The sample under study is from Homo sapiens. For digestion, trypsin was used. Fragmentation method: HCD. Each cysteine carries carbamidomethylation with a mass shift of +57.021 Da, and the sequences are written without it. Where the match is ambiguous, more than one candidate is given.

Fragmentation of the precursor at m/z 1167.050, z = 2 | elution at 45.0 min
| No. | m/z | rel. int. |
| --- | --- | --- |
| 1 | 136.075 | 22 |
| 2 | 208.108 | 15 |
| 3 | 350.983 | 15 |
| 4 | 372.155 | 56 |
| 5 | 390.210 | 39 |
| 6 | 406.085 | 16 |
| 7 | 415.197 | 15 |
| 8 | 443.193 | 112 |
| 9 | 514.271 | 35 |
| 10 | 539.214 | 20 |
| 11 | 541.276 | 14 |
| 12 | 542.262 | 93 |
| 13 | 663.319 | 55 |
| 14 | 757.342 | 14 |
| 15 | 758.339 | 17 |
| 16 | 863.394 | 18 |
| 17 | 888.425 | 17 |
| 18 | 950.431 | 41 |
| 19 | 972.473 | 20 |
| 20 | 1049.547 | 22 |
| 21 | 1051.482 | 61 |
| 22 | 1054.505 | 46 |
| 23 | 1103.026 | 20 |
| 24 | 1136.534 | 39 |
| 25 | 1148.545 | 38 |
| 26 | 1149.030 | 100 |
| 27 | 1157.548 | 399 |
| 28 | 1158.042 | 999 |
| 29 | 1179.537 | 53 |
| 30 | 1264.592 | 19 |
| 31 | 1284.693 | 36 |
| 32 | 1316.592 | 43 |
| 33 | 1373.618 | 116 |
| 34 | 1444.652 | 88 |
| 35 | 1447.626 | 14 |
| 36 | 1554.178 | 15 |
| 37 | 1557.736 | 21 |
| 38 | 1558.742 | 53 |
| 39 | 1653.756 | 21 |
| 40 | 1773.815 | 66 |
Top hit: QPYAVSELAGHQTSAESWGTGR selected as M+1 (prob. 0.90)
Calculated monoisotopic mass: 2331.0880 Da | Explained intensity: 84% | Bond coverage: 11 of 21 | Measured neutral mass: 2332.085 Da (M+1 peak) | Residues whose order the peaks leave open: Q1-V5, S6-E7, A15-E16, S17-W18, G19-R22
Fragment annotation:
* 1158.04 = p-NH3²⁺
* 1157.55 = p-H2O²⁺
* 1373.62 = y13
* 443.19 = b4-NH3
* 542.26 = b5-NH3
* 1444.65 = y14
* 1773.82 = y17
* 1051.48 = y10
* 372.16 = b3-NH3
* 663.32 = y6
* 1558.74 = y15+i
* 1179.54 = y11
* 1316.59 = y12
* 950.43 = y9
* 390.21 = y4
* 1136.53 = b11-NH3
* 136.08 = imm. Y
* 1557.74 = y15
* 1264.59 = b12-NH3
* 863.39 = y8
* 758.34 = b7-NH3
* 208.11 = b2-H2O
* 541.28 = b5-H2O